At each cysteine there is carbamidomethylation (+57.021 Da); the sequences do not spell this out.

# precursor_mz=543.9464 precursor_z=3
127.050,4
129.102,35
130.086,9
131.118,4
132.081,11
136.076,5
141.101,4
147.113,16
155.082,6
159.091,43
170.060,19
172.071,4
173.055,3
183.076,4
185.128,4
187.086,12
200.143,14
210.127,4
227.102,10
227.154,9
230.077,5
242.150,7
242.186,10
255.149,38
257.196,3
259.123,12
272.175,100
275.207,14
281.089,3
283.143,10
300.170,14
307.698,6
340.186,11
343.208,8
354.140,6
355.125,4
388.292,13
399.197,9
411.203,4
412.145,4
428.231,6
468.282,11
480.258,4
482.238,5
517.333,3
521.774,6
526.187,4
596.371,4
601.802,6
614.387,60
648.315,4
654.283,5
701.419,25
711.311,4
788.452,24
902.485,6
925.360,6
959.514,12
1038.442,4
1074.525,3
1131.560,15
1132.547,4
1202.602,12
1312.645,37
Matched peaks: y1-H2O 129.102 | y1-NH3 130.086 | y1 147.113 | Imm-W 159.091 | internal GN 172.071 | internal GN[Deamidated] 173.055 | internal PE 227.102 | internal GN[Deamidated]G 230.077 | internal IQ 242.150 | internal LK 242.186 | y2-H2O 257.196 | a2 272.175 | y2 275.207 | b2 300.170 | y5++ 307.698 | internal PEL 340.186 | y3 388.292 | b3-NH3 411.203 | b3 428.231 | internal PELK 468.282 | y9++ 480.258 | b4-NH3 482.238 | y4 517.333 | y5-H2O 596.371 | y12++ 601.802 | y5 614.387 | b6-NH3 654.283 | y6 701.419 | b7-NH3 711.311 | y7 788.452 | y8 902.485 | y9 959.514 | y11 1131.560 | y12 1202.602 | y13-H2O 1312.645
Leading candidate: WIQAGN[Deamidated]GNSSPELKK (high)
PTMs: deamidation on N6; Chemical formula: C71H112N20O24; Calculated monoisotopic mass: 1628.8158 Da; Precursor error: +0.9 ppm; Cleavages seen: 12 of 14; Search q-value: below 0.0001; Organism: Sordaria macrospora; Precursor neutral mass: 1628.817 Da; Order taken from the database: W1-I2, G5-N6

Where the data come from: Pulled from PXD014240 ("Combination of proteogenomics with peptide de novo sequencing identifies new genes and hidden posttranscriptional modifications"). The biological source of the sample is Sordaria macrospora. Protein cleavage by trypsin.